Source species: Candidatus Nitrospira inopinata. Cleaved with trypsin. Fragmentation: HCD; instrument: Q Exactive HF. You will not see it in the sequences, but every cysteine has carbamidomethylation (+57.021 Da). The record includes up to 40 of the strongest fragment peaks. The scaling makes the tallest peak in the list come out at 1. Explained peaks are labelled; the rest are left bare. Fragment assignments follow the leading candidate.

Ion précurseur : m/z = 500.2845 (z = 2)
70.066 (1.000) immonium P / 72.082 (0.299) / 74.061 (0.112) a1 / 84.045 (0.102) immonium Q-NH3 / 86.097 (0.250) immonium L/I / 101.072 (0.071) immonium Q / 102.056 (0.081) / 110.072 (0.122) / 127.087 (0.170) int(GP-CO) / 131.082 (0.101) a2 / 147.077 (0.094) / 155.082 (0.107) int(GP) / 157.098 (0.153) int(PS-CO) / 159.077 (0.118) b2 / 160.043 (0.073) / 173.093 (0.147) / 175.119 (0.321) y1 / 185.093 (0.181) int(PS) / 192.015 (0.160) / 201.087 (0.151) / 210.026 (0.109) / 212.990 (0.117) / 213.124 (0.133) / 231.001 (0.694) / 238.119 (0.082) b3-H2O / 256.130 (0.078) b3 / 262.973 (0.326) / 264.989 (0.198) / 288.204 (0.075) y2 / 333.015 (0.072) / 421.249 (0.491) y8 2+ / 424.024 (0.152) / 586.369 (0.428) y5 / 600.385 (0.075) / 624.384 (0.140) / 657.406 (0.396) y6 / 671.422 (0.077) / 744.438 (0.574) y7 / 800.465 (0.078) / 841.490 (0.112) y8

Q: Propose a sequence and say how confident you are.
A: TGPSAGQIIR
Chance of being right: 99%
Also possible: none in contention

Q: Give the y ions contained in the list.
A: y1, y2, y5, y6, y7 and y8.

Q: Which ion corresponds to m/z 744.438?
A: Ion: y7. m/z: 744.438. Corresponds to the last 7 residues (SAGQIIR), charge 1+.

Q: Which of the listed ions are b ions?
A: b2 and b3.